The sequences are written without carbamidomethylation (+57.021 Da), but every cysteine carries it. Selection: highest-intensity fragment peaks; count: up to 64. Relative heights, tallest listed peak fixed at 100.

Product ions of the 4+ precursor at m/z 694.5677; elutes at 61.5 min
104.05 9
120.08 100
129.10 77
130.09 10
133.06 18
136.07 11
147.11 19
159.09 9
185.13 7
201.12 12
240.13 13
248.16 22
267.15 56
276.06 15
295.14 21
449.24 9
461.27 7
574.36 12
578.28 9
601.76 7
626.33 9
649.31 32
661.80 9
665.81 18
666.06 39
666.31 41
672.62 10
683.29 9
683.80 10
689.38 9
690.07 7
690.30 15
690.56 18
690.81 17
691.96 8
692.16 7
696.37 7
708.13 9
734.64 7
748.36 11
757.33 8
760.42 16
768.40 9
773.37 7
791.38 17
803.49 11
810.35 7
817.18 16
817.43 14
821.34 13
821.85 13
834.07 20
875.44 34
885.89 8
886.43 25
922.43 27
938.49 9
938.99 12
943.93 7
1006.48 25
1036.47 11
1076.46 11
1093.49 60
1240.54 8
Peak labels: 147.11: y1 | 248.16: y2 | 461.27: y4 | 574.36: y5 | 689.38: y6 | 760.42: y7 | 875.44: y8 | 1006.48: y9 | 748.36: y19³⁺ | 791.38: y20³⁺ | 834.07: y21³⁺ | 665.81: y22⁴⁺ | 276.06: b2 | 601.76: b10²⁺ | 683.29: b11²⁺ | 821.34: b13²⁺ | 672.62: b16³⁺ | 734.64: b18³⁺ | 810.35: b20³⁺ | 129.10: y1-H2O | 130.09: y1-NH3 | 690.07: precursor-H2O⁴⁺ | 104.05: imm. M | 120.08: imm. F | 136.07: imm. Y | 666.06: y22⁴⁺+i | 666.31: y22⁴⁺+2i
Candidates:
  DCKEADRAQQYFEKMDADINVTK	confident
Mods: only the fixed ones
Theoretical neutral mass: 2774.2640 Da
Bonds covered: 16 of 22
From protein: Formin-binding protein 1 (FNBP1, Q96RU3)
Position in protein: 144-166
Measured neutral mass: 2774.242 Da
Residues the ladder does not order: A5-Q10, F12-E13

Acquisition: Species of origin: Homo sapiens. The sample: extract: whole proteome; method: triplex SILAC (light/medium/heavy), basic reversed-phase fractionation, Q Exactive; silac mix: light lenalidomide 1 uM, medium lenalidomide 10 uM, heavy DMSO; fraction: 22. The proteins had been digested by trypsin. Fragmentation method: HCD.